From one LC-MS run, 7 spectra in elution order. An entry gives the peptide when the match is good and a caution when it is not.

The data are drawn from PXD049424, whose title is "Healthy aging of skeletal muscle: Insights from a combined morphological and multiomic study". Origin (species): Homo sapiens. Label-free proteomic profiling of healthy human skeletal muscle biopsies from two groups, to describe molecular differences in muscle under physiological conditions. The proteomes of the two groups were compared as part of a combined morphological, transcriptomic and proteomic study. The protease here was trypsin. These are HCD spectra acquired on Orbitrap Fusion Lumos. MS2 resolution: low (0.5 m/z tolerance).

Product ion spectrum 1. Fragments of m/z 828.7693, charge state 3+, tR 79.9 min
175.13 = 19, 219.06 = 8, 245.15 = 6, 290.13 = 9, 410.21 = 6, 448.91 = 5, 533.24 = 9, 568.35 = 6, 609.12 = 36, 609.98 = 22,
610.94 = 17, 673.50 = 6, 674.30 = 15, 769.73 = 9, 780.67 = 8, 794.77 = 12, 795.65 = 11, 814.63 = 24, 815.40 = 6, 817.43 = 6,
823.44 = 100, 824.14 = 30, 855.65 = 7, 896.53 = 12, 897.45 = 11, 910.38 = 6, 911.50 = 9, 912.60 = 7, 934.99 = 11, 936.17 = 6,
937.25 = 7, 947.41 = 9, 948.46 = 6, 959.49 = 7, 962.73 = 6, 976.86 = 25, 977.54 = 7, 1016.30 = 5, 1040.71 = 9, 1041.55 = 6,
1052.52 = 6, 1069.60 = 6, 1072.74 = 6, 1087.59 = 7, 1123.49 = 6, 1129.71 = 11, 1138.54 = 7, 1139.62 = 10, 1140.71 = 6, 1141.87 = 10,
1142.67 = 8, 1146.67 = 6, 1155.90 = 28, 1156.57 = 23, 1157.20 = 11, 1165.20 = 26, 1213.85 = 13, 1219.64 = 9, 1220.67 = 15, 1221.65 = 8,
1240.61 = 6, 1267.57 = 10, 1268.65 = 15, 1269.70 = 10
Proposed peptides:
- RANLLQ[+0.9840]AEIEELRATLEQTER (confidence 0.35)
- RAN[+0.9840]LLQAEIEELRATLEQTER (confidence 0.05)
- another sequence or form (confidence 0.60)
The peaks do not settle the modification site.
Interpreted peaks for the leading candidate: 609.12 [y10^2], 1155.90 [b20^2 or y20-H2O^2], 976.86 [b17^2], 175.13 [y1], 1268.65 [b11], 794.77 [y13^2], 1269.70 [b11 isotope], 1139.62 [b10], 533.24 [y4], 947.41 [y8], 769.73 [b13^2], 1040.71 [b18^2], 855.65 [b15^2], 568.35 [b5], 673.50 [y11^2], 948.46 [y8 isotope], 1140.71 [b10 isotope], 1146.67 [b20-H2O^2]

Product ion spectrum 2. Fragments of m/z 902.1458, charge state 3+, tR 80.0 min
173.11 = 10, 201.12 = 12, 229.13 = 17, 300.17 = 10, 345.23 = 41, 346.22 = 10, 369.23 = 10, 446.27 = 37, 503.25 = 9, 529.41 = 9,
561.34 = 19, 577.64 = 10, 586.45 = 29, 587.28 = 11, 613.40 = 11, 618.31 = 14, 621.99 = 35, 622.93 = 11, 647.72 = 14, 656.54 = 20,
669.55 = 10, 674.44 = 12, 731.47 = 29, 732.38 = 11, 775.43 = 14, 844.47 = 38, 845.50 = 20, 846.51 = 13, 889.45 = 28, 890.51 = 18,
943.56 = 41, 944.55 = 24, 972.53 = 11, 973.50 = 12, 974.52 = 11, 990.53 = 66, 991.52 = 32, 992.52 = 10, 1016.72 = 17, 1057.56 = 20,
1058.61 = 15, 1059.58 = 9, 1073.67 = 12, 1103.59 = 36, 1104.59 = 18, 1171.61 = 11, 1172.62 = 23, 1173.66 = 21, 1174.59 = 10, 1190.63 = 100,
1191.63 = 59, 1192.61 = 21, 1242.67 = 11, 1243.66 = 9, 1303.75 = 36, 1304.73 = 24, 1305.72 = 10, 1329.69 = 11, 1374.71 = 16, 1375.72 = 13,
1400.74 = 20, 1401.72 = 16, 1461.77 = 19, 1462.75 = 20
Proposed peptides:
- KFGGIDILVNNASAISLTN[+0.9840]TLDTPTK (confidence 0.40)
- KFGGIDILVNNASAISLTNTLDTPTK via the M+1 peak (confidence 0.25)
- another sequence or form (confidence 0.35)
The 1 Da shift has two readings: isotope or deamidation.
Interpreted peaks for the leading candidate: 1191.63 [y11], 345.23 [y3], 943.56 [b9], 844.47 [b8], 446.27 [y4], 621.99 [b12^2], 991.52 [y9], 731.47 [b7], 586.45 [b11^2], 944.55 [b9 isotope], 1304.73 [y12], 1192.61 [y11 isotope], 1462.75 [y14], 1400.74 [b14], 656.54 [b13-H2O^2], 845.50 [b8 isotope], 1057.56 [b10], 561.34 [y5], 1104.59 [y10], 1401.72 [b14 isotope], 1058.61 [b10 isotope], 775.43 [y7], 618.31 [b6], 674.44 [y6], 973.50 [y9-H2O], 732.38 [b7 isotope], 1171.61 [b11], 1242.67 [b12], 1329.69 [b13], 1305.72 [y12 isotope], 173.11 [y3^2], 992.52 [y9 isotope], 503.25 [b5], 1243.66 [b12 isotope], 529.41 [b10^2]

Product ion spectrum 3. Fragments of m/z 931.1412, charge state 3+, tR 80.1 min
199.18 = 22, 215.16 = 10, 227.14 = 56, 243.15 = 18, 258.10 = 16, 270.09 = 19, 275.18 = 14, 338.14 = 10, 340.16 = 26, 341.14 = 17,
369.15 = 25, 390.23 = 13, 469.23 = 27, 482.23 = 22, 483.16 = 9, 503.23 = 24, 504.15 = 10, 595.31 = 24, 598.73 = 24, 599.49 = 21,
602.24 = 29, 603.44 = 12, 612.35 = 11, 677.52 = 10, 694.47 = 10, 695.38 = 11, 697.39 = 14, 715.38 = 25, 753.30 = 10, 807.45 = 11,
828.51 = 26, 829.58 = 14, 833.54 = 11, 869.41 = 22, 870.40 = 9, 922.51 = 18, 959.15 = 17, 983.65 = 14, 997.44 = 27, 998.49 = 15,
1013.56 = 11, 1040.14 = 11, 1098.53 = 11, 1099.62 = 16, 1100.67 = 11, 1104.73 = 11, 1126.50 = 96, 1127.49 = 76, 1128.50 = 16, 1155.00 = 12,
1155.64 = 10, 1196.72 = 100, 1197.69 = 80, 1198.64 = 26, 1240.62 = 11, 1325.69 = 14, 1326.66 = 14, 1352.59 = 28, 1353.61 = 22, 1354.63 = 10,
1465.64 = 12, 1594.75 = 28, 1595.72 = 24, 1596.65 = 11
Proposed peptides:
- ILFHGEGDQEPELEPGDVIIVLDQK via the M+1 peak (confidence 0.55)
- ILFHGEGDQ[+0.9840]EPELEPGDVIIVLDQK (confidence 0.10)
- another sequence or form (confidence 0.35)
The 1 Da shift has two readings: isotope or deamidation.
Interpreted peaks for the leading candidate: 1196.72 [y11], 1126.50 [b10], 1197.69 [y11 isotope], 1127.49 [b10 isotope], 227.14 [b2], 602.24 [y5], 1594.75 [b14], 1352.59 [b12], 997.44 [b9], 828.51 [y7], 715.38 [y6], 1595.72 [b14 isotope], 503.23 [y4], 1353.61 [b12 isotope], 869.41 [b8], 199.18 [a2], 258.10 [y2-NH3], 1099.62 [y10], 998.49 [b9 isotope], 275.18 [y2], 1325.69 [y12], 1326.66 [y12 isotope], 697.39 [b6], 829.58 [y7 isotope], 390.23 [y3], 1465.64 [b13], 612.35 [b11^2], 1098.53 [a10], 1100.67 [y10 isotope], 504.15 [y4 isotope], 870.40 [b8 isotope]

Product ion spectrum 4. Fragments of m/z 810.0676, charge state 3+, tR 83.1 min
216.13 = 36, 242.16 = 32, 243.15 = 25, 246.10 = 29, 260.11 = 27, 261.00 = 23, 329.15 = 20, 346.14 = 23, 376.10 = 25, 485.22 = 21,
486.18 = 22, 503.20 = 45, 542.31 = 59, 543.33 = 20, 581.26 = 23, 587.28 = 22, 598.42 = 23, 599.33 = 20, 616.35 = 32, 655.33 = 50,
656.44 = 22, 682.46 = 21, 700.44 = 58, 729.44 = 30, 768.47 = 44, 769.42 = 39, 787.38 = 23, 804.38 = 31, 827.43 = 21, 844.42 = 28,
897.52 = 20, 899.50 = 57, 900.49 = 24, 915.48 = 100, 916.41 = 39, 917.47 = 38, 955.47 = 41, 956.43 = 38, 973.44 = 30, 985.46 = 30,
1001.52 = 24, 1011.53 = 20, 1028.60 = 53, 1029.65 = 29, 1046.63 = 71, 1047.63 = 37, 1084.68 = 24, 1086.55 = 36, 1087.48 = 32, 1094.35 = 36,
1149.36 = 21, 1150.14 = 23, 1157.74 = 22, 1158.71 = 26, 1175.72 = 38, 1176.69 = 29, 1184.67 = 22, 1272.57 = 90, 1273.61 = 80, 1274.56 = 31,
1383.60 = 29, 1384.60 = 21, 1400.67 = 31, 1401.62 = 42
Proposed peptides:
- KLETDISQIQGEME[-18.0106]DIIQEAR (confidence 0.55)
- KLETDISQIQGE[-18.0106]MEDIIQEAR (confidence 0.20)
- KLETDISQIQGEMED[-18.0106]IIQEAR (confidence 0.10)
- another sequence or form (confidence 0.15)
The peaks do not settle the modification site.
Protein match: Myosin-1 (MYH1, P12882)
Interpreted peaks for the leading candidate: 915.48 [b8], 1272.57 [y11], 1273.61 [y11 isotope], 700.44 [b6], 1028.60 [b9], 503.20 [y4], 955.47 [y8], 916.41 [b8 isotope], 1086.55 [y9], 1094.35 [y19^2], 616.35 [y5], 242.16 [b2], 1400.67 [y12], 804.38 [p-H2O^3], 729.44 [y6], 1383.60 [y12-NH3], 246.10 [y2], 844.42 [y7], 598.42 [b11-H2O^2 or y5-H2O], 787.38 [b7], 486.18 [y4-NH3], 587.28 [b5], 1384.60 [y12-NH3 isotope], 827.43 [y7-NH3], 485.22 [y4-H2O], 682.46 [b6-H2O], 897.52 [b8-H2O], 1011.53 [b9-NH3]

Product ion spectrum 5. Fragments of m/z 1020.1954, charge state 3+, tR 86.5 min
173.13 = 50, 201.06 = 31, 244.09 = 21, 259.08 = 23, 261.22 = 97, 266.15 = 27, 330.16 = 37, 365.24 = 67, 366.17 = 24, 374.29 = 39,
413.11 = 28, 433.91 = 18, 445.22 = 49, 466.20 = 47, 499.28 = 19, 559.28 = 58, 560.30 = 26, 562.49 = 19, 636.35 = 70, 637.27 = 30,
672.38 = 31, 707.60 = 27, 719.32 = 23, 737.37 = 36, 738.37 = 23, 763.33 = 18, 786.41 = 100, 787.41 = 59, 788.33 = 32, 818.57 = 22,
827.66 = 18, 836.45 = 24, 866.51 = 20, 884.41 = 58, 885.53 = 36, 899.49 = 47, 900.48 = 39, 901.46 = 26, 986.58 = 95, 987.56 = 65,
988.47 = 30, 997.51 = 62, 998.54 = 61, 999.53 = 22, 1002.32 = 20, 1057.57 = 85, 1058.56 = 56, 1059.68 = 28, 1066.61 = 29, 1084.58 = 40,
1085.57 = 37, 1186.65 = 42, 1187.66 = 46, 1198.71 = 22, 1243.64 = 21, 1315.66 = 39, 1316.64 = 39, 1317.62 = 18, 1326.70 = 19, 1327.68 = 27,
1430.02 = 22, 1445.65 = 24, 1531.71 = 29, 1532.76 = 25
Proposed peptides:
- TVPPAVTGITFLSGGQSEEEASINLNAINK via the M+1 peak (confidence 0.70)
- TVPPAVTGITFLSGGQSEEEASIN[+0.9840]LNAINK (confidence 0.15)
- another sequence or form (confidence 0.15)
Interpreted peaks for the leading candidate: 786.41 [y7], 261.22 [y2], 986.58 [y9], 1057.57 [y10], 787.41 [y7 isotope], 559.28 [y5], 1058.56 [y10 isotope], 173.13 [a2], 445.22 [y4], 466.20 [b5], 899.49 [y8], 1186.65 [y11], 1084.58 [b11], 374.29 [y3], 1315.66 [y12], 1316.64 [y12 isotope], 672.38 [y6], 201.06 [b2], 1531.71 [y14], 1066.61 [b11-H2O], 560.30 [y5 isotope], 1532.76 [y14 isotope], 836.45 [b9], 244.09 [y2-NH3]

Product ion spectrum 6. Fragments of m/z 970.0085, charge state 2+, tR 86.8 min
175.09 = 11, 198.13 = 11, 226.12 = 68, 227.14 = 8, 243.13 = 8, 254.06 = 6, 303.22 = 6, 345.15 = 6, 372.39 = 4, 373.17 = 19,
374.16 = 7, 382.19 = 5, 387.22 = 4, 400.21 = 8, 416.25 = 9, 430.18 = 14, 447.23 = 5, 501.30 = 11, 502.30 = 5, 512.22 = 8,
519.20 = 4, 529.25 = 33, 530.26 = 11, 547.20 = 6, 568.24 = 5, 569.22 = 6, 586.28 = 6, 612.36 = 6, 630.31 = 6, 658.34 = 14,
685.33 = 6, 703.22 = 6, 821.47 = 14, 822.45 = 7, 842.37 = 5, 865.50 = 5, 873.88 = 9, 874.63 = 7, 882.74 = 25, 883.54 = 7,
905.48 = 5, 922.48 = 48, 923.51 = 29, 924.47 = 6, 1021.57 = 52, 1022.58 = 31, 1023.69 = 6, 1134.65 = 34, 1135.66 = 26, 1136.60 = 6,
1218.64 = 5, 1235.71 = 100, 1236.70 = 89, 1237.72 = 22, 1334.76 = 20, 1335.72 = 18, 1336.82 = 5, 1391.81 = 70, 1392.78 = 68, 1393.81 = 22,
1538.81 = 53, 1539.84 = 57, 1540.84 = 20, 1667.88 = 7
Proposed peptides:
- SSPQFGVTLVTYELLQR via the M+1 peak (confidence 0.65)
- another sequence or form (confidence 0.35)
Interpreted peaks: 1235.71 [y10], 1236.70 [y10 isotope], 1391.81 [y12], 1392.78 [y12 isotope], 1539.84 [y13 isotope], 1538.81 [y13], 1021.57 [y8], 922.48 [y7], 1134.65 [y9], 529.25 [y4 or b5-H2O], 1022.58 [y8 isotope], 923.51 [y7 isotope], 1135.66 [y9 isotope], 882.74 [y15^2], 1334.76 [y11], 1335.72 [y11 isotope], 658.34 [y5], 821.47 [y6], 175.09 [b2 or y1], 416.25 [y3], 400.21 [b4], 512.22 [y4-NH3], 822.45 [y6 isotope], 254.06 [b3-H2O], 703.22 [b7], 547.20 [b5], 303.22 [y2], 685.33 [b7-H2O], 586.28 [b6-H2O], 905.48 [y7-NH3], 382.19 [b4-H2O], 1218.64 [y10-NH3], 519.20 [a5]

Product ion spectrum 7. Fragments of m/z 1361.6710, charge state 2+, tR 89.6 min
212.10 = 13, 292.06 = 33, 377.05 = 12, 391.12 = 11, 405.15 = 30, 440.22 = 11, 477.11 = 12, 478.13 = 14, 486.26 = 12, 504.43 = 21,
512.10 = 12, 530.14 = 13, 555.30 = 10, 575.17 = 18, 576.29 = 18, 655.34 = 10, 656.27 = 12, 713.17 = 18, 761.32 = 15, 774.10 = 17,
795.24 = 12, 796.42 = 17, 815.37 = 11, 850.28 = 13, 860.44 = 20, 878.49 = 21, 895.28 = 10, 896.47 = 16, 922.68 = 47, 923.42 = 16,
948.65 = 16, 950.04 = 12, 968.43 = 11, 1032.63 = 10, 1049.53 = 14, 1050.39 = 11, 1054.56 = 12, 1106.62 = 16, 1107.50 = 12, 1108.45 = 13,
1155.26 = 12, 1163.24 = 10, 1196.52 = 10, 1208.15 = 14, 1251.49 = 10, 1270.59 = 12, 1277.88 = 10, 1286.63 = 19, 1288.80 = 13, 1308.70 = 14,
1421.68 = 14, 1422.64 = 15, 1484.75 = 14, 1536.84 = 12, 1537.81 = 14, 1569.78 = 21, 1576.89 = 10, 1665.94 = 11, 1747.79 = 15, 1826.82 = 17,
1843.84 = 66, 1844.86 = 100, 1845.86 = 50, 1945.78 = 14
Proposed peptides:
- GSM[+15.9949]LVSWTPPLDNGGSPITGYWLEK via the M+1 peak (confidence 0.60)
- GSM[+15.9949]LVSWTPPLDN[+0.9840]GGSPITGYWLEK (confidence 0.30)
The 1 Da shift has two readings: isotope or deamidation.
Protein match: Titin (TTN, Q8WZ42)
Interpreted peaks for the leading candidate: 1843.84 [y17], 922.68 [y17^2], 292.06 [b3], 405.15 [b4], 504.43 [b5], 878.49 [b8], 860.44 [b8-H2O], 575.17 [y4], 1826.82 [y17-NH3], 896.47 [y7], 1106.62 [y9], 1422.64 [y13 isotope], 1421.68 [y13], 1537.81 [y14 isotope], 850.28 [a8], 1054.56 [b10-H2O], 377.05 [a4], 795.24 [y6], 1107.50 [y9 isotope], 486.26 [b5-H2O], 1536.84 [y14]